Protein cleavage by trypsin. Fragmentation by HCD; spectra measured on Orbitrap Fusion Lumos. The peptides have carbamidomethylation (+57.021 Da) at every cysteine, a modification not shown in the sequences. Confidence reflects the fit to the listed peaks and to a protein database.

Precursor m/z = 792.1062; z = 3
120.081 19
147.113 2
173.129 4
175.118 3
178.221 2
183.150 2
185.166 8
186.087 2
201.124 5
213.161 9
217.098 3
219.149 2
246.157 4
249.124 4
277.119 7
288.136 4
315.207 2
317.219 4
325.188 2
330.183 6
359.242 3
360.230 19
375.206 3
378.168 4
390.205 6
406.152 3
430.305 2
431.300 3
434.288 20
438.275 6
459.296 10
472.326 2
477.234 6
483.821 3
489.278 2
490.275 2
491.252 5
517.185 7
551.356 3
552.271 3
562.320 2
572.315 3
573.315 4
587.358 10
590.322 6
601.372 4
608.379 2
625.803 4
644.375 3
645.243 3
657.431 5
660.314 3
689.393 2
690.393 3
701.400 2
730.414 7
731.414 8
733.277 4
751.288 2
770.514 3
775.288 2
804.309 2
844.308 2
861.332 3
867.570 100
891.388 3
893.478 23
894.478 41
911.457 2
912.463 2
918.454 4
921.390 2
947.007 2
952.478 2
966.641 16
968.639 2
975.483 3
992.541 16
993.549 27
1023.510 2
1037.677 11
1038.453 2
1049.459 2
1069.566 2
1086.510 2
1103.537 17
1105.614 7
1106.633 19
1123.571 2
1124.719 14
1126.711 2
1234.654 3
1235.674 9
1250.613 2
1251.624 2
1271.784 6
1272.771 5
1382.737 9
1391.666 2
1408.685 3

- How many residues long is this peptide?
  It contains 23 residues.

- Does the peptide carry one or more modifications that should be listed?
  None.

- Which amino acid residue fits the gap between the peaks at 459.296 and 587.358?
  It works out to 128.062, which fits glutamine (Q) (residue mass 128.059).

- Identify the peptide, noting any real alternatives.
  VIFVQGGGCGQFSAVPLNLIGLK
Reliability: confident

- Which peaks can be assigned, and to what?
  867.570 = y8, 894.478 = y18++, 434.288 = y8++, 360.230 = b3, 120.081 = F immonium, 1103.537 = b11, 966.641 = y9, 1124.719 = y11, 1037.677 = y10, 459.296 = b4, 587.358 = b5, 213.161 = b2, 185.166 = a2, 1271.784 = y12, 438.275 = int(PLNL), 657.431 = y6, 918.454 = b9, 317.219 = y3, 1408.685 = b14, 431.300 = a4, 483.821 = y9++, 375.206 = int(FVQ), 770.514 = y7, 551.356 = int(PLNLI), 975.483 = b10, 644.375 = b6, 430.305 = y4, 1391.666 = b14-NH3, 1251.624 = b12 isotope, 325.188 = int(PLN), 608.379 = int(PLNLIG), 1250.613 = b12, 1086.510 = b11-NH3, 186.087 = int(QG), 701.400 = b7, 147.113 = y1
Probable co-eluting peptide: VTFELVYEELLAR, 2+, precursor 791.43. Ions: 175.118 = y1, 201.124 = b2, 246.157 = y2, 359.242 = y3, 472.326 = y4, 477.234 = b4, 590.322 = b5, 601.372 = y5, 689.393 = b6, 730.414 = y6, 893.478 = y7, 992.541 = y8